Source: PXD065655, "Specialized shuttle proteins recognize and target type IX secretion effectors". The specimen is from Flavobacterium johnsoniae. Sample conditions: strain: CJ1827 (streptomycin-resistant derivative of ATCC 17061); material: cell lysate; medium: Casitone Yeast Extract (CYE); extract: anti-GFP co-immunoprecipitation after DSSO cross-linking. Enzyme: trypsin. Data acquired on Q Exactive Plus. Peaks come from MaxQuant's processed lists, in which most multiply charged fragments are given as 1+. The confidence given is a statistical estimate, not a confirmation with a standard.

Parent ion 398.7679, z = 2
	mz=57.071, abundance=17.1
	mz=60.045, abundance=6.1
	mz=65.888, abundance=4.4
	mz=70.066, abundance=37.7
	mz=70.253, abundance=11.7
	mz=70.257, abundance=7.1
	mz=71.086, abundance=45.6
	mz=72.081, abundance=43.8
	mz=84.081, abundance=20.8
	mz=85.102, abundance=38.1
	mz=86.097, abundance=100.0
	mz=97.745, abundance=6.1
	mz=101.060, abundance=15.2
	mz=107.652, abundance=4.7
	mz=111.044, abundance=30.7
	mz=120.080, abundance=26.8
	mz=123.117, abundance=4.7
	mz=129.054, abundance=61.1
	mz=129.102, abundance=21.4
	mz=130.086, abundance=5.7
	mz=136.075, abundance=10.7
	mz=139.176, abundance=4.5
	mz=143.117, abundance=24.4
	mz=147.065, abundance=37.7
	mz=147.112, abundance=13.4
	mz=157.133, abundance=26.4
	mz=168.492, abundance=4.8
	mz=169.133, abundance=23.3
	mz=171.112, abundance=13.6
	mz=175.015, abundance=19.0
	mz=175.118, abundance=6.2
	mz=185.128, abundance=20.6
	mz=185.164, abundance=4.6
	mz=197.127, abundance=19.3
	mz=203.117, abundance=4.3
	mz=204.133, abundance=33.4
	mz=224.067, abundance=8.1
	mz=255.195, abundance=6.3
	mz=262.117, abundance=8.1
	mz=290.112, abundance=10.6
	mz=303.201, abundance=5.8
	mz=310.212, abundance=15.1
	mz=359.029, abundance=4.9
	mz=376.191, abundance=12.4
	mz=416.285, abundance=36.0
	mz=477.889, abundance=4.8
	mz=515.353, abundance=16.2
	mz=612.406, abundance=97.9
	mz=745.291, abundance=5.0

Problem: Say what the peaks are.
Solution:
147.112  y1+
204.133  y2+
303.201  y3+
416.285  y4+
515.353  y5+
612.406  y6+
185.128  b2+
129.102  y1-H2O+
130.086  y1-NH3+
157.133  a2+
169.133  int(PV-CO)
197.127  int(PV)
310.212  int(PVL)
70.066  imm P
72.081  imm V
84.081  imm K-NH3
86.097  imm L/I

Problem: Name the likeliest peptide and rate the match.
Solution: LAPVLVGK, confident, 99%